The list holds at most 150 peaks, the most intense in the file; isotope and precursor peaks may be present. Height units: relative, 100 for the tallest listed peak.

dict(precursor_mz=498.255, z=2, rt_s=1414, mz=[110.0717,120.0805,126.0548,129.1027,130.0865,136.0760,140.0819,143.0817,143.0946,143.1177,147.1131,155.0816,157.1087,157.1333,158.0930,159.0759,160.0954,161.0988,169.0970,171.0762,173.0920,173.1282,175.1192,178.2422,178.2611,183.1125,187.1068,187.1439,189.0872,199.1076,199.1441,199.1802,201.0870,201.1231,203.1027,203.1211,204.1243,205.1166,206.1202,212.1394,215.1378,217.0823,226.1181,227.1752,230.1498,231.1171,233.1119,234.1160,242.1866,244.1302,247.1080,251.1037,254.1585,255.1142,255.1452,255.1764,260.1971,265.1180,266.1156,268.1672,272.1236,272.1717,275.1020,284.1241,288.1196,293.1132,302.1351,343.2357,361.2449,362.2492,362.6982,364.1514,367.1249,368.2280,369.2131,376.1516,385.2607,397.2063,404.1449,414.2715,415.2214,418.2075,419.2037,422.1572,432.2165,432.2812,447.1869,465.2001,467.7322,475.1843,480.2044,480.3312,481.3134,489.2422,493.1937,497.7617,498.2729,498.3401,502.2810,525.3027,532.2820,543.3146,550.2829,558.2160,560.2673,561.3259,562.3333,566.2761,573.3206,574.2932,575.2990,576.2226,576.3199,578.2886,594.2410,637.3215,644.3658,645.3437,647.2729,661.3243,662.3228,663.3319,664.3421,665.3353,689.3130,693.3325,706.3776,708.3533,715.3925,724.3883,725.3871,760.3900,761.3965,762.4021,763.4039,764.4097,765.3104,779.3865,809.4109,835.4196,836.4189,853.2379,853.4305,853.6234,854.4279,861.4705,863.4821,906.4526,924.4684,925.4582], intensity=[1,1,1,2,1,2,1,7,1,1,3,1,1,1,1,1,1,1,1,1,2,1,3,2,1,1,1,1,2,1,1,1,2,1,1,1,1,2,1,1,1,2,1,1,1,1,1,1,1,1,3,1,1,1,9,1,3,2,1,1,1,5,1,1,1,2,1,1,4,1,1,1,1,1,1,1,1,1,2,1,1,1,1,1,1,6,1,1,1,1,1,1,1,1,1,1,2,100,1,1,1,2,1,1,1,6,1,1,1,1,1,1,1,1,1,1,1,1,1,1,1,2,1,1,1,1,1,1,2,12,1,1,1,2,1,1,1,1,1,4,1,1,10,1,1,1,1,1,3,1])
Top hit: AAEYEATLK, 99%
Mods: none | Calculated mass: 994.4971 Da | Matched intensity: 33% | Bond coverage: 8 of 8 | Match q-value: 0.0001 | Observed mass: 994.495 Da | Residues whose order the peaks leave open: none
Matched peaks: 147.1131 -> y(1) +K | 260.1971 -> y(2) +L | 361.2449 -> y(3) +T | 432.2812 -> y(4) +A | 561.3259 -> y(5) +E | 724.3883 -> y(6) +Y | 362.6982 -> y(6)++ | 853.4305 -> y(7) +E | 924.4684 -> y(8) +A | 143.0817 -> b(2) +AA | 272.1236 -> b(3) +E | 129.1027 -> y(1)-H2O | 130.0865 -> y(1)-NH3 | 242.1866 -> y(2)-H2O | 343.2357 -> y(3)-H2O | 414.2715 -> y(4)-H2O | 543.3146 -> y(5)-H2O | 706.3776 -> y(6)-H2O | 835.4196 -> y(7)-H2O | 906.4526 -> y(8)-H2O | 244.1302 -> a(3) | 155.0816 -> int. AT-H2O | 173.0920 -> int. AT | 187.1439 -> int. TL-CO | 201.0870 -> int. AE | 215.1378 -> int. TL | 265.1180 -> int. EY-CO | 275.1020 -> int. EY-H2O | 284.1241 -> int. EAT-H2O | 293.1132 -> int. EY | 302.1351 -> int. EAT | 364.1514 -> int. AEY | 404.1449 -> int. EYE-H2O | 415.2214 -> int. EATL | 422.1572 -> int. EYE | 465.2001 -> int. YEAT | 493.1937 -> int. AEYE | 136.0760 -> immonium Y | 362.2492 -> y(3) isotope | 562.3333 -> y(5) isotope | 725.3871 -> y(6) isotope | 836.4189 -> y(7)-H2O isotope | 854.4279 -> y(7) isotope

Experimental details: The sample was sourced from Moorella thermoacetica ATCC 39073. Conditions of this sample: strain: ATCC 39073. The peptides result from digestion with trypsin. These are HCD spectra acquired on Orbitrap Fusion Lumos.